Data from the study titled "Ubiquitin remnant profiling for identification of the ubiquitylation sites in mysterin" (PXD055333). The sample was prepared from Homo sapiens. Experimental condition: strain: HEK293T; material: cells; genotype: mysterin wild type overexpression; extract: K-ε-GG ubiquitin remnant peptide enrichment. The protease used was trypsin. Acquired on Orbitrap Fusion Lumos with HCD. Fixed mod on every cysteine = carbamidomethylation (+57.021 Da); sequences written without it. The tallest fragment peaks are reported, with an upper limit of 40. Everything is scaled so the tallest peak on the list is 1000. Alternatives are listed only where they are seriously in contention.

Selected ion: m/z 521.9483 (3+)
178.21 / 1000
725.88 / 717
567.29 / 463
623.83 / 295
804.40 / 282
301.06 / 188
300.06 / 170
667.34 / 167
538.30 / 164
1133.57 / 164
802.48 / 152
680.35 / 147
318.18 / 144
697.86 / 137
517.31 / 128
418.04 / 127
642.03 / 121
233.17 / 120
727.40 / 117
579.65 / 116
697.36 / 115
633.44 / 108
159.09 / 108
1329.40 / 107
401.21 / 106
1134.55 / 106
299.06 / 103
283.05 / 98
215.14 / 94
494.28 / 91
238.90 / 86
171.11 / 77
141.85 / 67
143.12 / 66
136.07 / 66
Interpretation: LGFISK[+114.0429]HELYSR (confidence 99%)
Mods: a diglycine remnant of ubiquitin on K6; Formula: C71H110N20O20; Cleavages seen: 7 of 11; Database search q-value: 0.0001; Protein match: General vesicular transport factor p115 (USO1, O60763); Protein's organism: Homo sapiens; Precursor neutral mass: 1562.823 Da
Labelled peaks:
ion	m/z
imm. Y	136.07
a_2	143.12
b_2	171.11
b_3	318.18
y_4	538.30
y_8++	567.29
y_9++	623.83
y_5	667.34
y_10++	697.36
y_10++ 13C	697.86
y_11++	725.88
y_6	804.40
y_8	1133.57